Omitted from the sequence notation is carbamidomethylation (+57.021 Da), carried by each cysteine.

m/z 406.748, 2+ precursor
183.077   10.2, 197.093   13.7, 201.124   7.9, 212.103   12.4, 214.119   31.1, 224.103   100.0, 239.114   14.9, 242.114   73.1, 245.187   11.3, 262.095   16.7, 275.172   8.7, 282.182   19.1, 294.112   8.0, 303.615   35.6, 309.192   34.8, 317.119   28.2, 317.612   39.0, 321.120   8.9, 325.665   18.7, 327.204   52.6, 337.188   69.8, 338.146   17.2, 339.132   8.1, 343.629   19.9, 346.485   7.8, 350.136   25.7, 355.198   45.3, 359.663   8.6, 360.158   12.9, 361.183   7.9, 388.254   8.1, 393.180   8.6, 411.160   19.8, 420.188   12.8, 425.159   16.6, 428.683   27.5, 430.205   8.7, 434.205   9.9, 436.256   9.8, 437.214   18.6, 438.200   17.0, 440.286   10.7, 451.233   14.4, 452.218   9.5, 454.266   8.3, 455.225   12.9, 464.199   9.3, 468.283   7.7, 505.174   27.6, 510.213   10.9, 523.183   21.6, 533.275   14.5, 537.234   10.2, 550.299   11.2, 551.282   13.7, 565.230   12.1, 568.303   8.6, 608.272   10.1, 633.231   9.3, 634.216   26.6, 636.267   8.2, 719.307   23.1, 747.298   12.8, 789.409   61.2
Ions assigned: 214.119 b2 | 437.214 b5-H2O | 438.200 b5-NH3 | 551.282 b6-NH3 | 197.093 b2-NH3 | 455.225 b5 | 245.187 y2 | 550.299 b6-H2O | 568.303 b6
Top hit: VNPGSIIL
Confidence in the match: very weak
Other possibilities: none

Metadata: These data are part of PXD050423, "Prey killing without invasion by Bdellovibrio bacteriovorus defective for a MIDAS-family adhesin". Experimental condition: organism: Escherichia coli prey with Bdellovibrio bacteriovorus predator; strain: B. bacteriovorus HD100 Δbd0875 on E. coli S17-1; material: empty bdelloplasts enriched by Percoll gradient; genotype: predator deletion of bd0875 (MIDAS adhesin). Enzyme used for proteolysis: trypsin. How were the spectra acquired? On Q Exactive, using HCD.